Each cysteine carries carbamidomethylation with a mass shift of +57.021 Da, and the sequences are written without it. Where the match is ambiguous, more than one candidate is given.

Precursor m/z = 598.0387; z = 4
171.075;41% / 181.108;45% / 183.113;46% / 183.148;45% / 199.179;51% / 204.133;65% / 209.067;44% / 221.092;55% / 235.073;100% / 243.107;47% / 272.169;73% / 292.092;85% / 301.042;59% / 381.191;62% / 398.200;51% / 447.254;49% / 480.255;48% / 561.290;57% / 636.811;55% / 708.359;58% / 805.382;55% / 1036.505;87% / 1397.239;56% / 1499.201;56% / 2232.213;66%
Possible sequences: {"M[Oxidation]SGLGGQGAVTAAHVMAMAANKDGK": "very likely, 90%"}
Modified residues: oxidation on M1 | Theoretical neutral mass: 2388.1348 Da | Cleavages seen: 7 of 24 | Protein: Pyruvate:ferredoxin oxidoreductase gamma subunit (porC, A0A0K2G9G6) | Position in protein: 10-34 | Protein's organism: Nitrospira moscoviensis
Annotation:
171.075;41% "b2-CH4SO" / 181.108;45% "n/a" / 183.113;46% "n/a" / 183.148;45% "n/a" / 199.179;51% "n/a" / 204.133;65% "y2" / 209.067;44% "n/a" / 221.092;55% "n/a" / 235.073;100% "b2" / 243.107;47% "internal GGQ" / 272.169;73% "n/a" / 292.092;85% "b3" / 301.042;59% "n/a" / 381.191;62% "n/a" / 398.200;51% "b5-CH4SO" / 447.254;49% "y4" / 480.255;48% "n/a" / 561.290;57% "y5" / 636.811;55% "y12^2" / 708.359;58% "n/a" / 805.382;55% "n/a" / 1036.505;87% "y10" / 1397.239;56% "n/a" / 1499.201;56% "n/a" / 2232.213;66% "n/a"

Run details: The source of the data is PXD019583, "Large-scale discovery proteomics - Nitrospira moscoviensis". Source organism: Nitrospira moscoviensis. The sample: run type: fraction series; strain: M-1; genome: NZ_CP011801.1; material: cells; medium: NOB mineral salts medium with nitrite; setting: membrane bioreactor, steady state; extract: soluble protein fraction, high pH reversed-phase fractionated; fraction: high pH fraction 7. Digested with trypsin. Measurements were performed with Q Exactive as the instrument.